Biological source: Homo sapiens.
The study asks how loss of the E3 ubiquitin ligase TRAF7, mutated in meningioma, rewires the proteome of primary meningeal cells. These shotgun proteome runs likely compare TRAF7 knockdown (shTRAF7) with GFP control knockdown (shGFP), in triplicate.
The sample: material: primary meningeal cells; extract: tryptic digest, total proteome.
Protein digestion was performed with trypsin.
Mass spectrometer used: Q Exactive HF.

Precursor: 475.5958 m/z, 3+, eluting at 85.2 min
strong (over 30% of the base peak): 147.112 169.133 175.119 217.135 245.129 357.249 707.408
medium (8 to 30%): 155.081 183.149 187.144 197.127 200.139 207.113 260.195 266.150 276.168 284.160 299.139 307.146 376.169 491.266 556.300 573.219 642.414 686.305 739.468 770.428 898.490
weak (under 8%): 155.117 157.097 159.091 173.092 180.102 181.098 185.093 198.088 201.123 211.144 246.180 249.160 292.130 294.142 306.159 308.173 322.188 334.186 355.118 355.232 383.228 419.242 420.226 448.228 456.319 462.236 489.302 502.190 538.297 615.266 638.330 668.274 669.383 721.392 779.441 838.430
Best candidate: LGHC[Carbamidomethyl]FAPSVVPLK 0.99
Formula: C66H105N17O16S
Calculated monoisotopic mass: 1423.7646 Da
Precursor mass error: +0.7 ppm
Bond coverage: 8 of 12
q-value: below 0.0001
Species: Homo sapiens
Fragment ions: 147.11: y1, 260.20: y2, 266.15: int PSV-18, 284.16: int PSV, 308.17: b3, 355.12: int GHC[Carbamidomethyl], 357.25: y3, 383.23: int PSVV, 456.32: y4, 615.27: b5, 642.41: y6, 686.31: b6, 739.47: y7